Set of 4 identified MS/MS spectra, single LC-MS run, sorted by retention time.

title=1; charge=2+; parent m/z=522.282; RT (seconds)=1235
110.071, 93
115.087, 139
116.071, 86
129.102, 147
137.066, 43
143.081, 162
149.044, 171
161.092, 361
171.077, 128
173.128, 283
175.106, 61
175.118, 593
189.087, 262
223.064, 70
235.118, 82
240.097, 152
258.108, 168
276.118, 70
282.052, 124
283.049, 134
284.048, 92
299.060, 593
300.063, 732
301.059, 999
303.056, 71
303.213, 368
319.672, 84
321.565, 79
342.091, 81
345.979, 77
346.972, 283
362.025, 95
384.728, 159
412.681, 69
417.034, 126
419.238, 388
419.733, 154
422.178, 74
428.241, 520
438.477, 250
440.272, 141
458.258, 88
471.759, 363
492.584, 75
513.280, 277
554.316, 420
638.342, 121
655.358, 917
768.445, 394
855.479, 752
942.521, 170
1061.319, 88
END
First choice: TSSLTNHKR
Match confidence: 99%
Chemical formula: C42H74N16O15 | Monoisotopic mass: 1042.5520 Da | Measured neutral mass: 1042.549 Da
Assignments: H immonium (110.071); a2 (161.092); b2-H2O (171.077); y1 (175.118); b2 (189.087); b3-H2O (258.108); b3 (276.118); y2 (303.213); y5-NH3++ (319.672); y6++ (384.728); y7-H2O++ (419.238); y7-NH3++ (419.733); y7++ (428.241); y3 (440.272); y8++ (471.759); p-H2O++ (513.280); y4 (554.316); y5-NH3 (638.342); y5 (655.358); y6 (768.445); y7 (855.479); y8 (942.521)

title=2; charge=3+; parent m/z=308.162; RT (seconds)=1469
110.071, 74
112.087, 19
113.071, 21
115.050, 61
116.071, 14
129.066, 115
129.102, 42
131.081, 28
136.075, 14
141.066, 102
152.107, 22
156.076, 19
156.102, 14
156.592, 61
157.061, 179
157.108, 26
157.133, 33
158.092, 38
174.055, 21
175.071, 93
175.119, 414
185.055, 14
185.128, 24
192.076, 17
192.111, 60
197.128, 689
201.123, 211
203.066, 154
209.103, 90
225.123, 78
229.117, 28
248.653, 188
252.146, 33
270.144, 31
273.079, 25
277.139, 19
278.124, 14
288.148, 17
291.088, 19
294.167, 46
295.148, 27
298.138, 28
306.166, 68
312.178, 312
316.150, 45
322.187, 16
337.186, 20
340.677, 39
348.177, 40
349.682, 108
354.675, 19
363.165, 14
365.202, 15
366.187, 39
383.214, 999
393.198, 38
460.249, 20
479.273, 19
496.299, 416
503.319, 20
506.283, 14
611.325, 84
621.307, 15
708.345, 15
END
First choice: [Acetyl]-EASPIAHR
Match confidence: 98%
Chemical formula: C39H63N13O13 | Monoisotopic mass: 921.4668 Da | Measured neutral mass: 921.464 Da
Assignments: H immonium (110.071); R-NH3 immonium (112.087); y2++ (156.592); y1-H2O (157.108); int. IA-CO (157.133); y1-NH3 (158.092); y1 (175.119); int. IA (185.128); y3++ (192.111); int. AH (209.103); y4++ (248.653); y2-H2O (294.167); y2-NH3 (295.148); y2 (312.178); int. IAH (322.187); y3-H2O (365.202); y3-NH3 (366.187); y3 (383.214); y4-NH3 (479.273); y4 (496.299)

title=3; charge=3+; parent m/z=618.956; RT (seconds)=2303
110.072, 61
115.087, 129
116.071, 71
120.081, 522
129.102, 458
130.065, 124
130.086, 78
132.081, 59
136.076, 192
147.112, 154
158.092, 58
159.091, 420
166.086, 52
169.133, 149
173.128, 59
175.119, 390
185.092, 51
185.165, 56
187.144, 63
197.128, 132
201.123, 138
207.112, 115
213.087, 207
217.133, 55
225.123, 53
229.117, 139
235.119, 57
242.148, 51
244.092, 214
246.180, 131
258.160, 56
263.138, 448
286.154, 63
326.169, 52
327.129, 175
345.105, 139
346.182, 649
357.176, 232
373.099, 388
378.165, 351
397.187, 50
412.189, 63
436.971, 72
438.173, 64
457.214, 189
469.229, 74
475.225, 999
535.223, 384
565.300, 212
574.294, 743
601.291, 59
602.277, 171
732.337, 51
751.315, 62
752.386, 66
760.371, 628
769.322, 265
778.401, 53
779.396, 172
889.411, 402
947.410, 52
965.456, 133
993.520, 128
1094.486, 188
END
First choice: FSPHQGDPVEWVEGNR at M+1
Match confidence: 90%
Chemical formula: C82H116N24O26 | Monoisotopic mass: 1852.8493 Da | Measured neutral mass: 1853.846 Da (M+1 peak)
Assignments: H immonium (110.072); F immonium (120.081); y1-NH3 (158.092); W immonium (159.091); int. PV-CO (169.133); y1 (175.119); int. SP (185.092); int. PV (197.128); int. VE-CO (201.123); a2 (207.112); int. DP (213.087); int. VE (229.117); int. PH (235.119); int. WV-CO (258.160); int. WV (286.154); int. PVE (326.169); y3 (346.182); int. HQGD (438.173); y4-H2O (457.214); y4 (475.225); int. PHQGD (535.223); y5 (574.294); b7-H2O (751.315); y6 (760.371); b7 (769.322); y7 (889.411); b9 (965.456); b10 (1094.486)

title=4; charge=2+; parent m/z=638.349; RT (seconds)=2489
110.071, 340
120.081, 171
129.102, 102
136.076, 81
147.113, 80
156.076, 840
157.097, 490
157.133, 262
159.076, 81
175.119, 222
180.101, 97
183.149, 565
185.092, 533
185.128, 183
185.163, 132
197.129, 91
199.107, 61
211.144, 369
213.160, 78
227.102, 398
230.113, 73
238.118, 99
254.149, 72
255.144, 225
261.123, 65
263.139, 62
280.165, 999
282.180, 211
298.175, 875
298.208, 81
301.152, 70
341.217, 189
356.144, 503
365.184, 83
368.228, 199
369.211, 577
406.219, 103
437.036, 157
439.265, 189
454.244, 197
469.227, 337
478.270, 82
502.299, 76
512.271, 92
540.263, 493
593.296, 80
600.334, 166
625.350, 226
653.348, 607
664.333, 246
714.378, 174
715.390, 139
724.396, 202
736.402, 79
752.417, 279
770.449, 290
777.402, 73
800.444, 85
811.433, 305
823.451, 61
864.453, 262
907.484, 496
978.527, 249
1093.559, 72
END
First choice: SPIAPEELALVH
Match confidence: 99%
Chemical formula: C58H94N14O18 | Monoisotopic mass: 1274.6871 Da | Measured neutral mass: 1274.683 Da
Assignments: H immonium (110.071); y1 (156.076); a2 (157.097); int. IA-CO (157.133); int. PI-CO (183.149); b2 (185.092); int. IA (185.128); int. LV-CO (185.163); int. PE-CO (199.107); int. PI (211.144); int. LV (213.160); int. PE (227.102); y2 (255.144); b3-H2O (280.165); int. PIA (282.180); b3 (298.175); a4 (341.217); int. PEE (356.144); y3 (368.228); b4 (369.211); y4 (439.265); y8++ (454.244); int. PEEL (469.227); int. PEELA (540.263); int. PEELAL (653.348); y8 (907.484); y9 (978.527)

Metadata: Taxon: Homo sapiens. These are HCD spectra.